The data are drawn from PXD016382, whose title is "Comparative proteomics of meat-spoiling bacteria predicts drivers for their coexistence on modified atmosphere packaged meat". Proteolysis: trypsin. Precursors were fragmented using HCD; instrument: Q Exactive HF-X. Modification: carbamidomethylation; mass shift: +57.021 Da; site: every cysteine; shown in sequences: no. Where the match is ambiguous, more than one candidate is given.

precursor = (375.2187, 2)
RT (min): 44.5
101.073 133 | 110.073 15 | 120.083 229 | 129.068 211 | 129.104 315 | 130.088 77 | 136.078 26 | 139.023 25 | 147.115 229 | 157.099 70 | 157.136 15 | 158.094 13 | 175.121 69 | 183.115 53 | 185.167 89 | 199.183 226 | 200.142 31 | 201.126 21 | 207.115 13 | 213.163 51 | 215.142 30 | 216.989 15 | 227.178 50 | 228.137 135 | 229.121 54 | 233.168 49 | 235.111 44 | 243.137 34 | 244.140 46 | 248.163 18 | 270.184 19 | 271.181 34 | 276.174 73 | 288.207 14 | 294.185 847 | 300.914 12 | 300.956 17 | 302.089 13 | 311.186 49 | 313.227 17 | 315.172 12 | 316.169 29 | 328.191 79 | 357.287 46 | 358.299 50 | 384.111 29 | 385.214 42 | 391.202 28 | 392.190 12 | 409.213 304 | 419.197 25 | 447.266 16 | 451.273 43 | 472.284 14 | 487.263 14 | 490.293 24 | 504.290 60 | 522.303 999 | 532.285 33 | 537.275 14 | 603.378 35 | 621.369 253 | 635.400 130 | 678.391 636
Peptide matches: {"AGVLDFK": "confident, 99%"}
PTMs: none; Formula: C35H56N8O10; Theoretical neutral mass: 748.4119 Da; Precursor error: +14.5 ppm; From protein: Malonyl CoA-acyl carrier protein transacylase (fabD, A0AAW9K019); Protein positions: 99-105; Species: Carnobacterium maltaromaticum; Precursor neutral mass: 748.423 Da
Interpreted peaks: a2 101.07 | immonium F 120.08 | b2 129.07 | y1-H2O 129.10 | y1-NH3 130.09 | y1 147.12 | GV internal 157.10 | VL-CO internal 185.17 | a3 200.14 | LD-CO internal 201.13 | VL internal 213.16 | b3 228.14 | LD internal 229.12 | GVL internal 270.18 | y2-H2O 276.17 | y2 294.19 | y5(2+) 311.19 | VLD internal 328.19 | GVLD internal 385.21 | y3-H2O 391.20 | y3-NH3 392.19 | y3 409.21 | y4-H2O 504.29 | y4 522.30 | y5 621.37 | y6 678.39